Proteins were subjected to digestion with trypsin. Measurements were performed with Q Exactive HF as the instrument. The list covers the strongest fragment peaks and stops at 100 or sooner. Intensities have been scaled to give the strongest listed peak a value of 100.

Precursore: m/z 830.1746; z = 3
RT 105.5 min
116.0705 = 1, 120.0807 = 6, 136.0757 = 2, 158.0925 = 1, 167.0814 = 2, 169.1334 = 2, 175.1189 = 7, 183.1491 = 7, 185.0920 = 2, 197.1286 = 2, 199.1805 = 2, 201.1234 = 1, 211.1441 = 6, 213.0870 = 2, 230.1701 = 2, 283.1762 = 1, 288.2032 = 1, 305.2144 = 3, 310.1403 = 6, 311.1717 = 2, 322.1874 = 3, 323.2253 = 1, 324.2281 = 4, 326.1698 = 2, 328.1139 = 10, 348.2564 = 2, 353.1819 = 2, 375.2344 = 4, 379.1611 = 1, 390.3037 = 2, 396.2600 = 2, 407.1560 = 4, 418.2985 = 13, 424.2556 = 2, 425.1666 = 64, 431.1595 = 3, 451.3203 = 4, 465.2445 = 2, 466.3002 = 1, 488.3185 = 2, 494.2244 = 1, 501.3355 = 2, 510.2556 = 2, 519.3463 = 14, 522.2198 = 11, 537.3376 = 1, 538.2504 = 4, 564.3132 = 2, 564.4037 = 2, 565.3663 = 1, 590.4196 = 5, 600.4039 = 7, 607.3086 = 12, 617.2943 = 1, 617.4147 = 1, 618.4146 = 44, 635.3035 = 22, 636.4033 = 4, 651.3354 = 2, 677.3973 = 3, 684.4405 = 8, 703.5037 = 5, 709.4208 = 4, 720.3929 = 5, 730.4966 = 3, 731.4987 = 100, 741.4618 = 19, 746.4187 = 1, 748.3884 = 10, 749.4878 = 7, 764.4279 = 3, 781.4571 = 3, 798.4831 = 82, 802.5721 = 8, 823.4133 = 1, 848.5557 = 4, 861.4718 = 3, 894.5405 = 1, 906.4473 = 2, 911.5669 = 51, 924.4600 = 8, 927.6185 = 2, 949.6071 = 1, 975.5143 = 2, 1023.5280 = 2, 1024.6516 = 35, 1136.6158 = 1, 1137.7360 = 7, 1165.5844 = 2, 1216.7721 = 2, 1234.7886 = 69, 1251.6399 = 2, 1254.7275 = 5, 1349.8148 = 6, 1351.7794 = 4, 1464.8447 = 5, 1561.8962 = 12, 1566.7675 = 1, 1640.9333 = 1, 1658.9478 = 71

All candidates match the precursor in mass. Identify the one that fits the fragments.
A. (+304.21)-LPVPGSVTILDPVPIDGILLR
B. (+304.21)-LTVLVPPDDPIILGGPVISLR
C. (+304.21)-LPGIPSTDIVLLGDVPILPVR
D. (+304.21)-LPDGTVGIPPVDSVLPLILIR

Option B, (+304.21)-LTVLVPPDDPIILGGPVISLR.

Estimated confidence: 99%
Fragment annotation:
175.1189 → y1
288.2032 → y2
375.2344 → y3
488.3185 → y4
684.4405 → y6
741.4618 → y7
798.4831 → y8
911.5669 → y9
1024.6516 → y10
1137.7360 → y11
1234.7886 → y12
1349.8148 → y13
1561.8962 → y15
781.4571 → y15²⁺
1658.9478 → y16
418.2985 → b1
519.3463 → b2
618.4146 → b3
731.4987 → b4
927.6185 → b6
1254.7275 → b9
1351.7794 → b10
158.0925 → y1-NH3
894.5405 → y9-NH3
1216.7721 → y12-H2O
1640.9333 → y16-H2O
501.3355 → b2-H2O
600.4039 → b3-H2O
390.3037 → a1
590.4196 → a3
703.5037 → a4
169.1334 → internal VP-CO
183.1491 → internal PI-CO
185.0920 → internal PD-CO
197.1286 → internal VP
201.1234 → internal TV
211.1441 → internal PI
213.0870 → internal PD
310.1403 → internal PPD
311.1717 → internal GGPV
324.2281 → internal PII
326.1698 → internal DPI
328.1139 → internal PDD
425.1666 → internal PPDD
522.2198 → internal PPDDP
538.2504 → internal PDDPI
635.3035 → internal PPDDPI
651.3354 → internal PDDPII
305.2144 → intact tag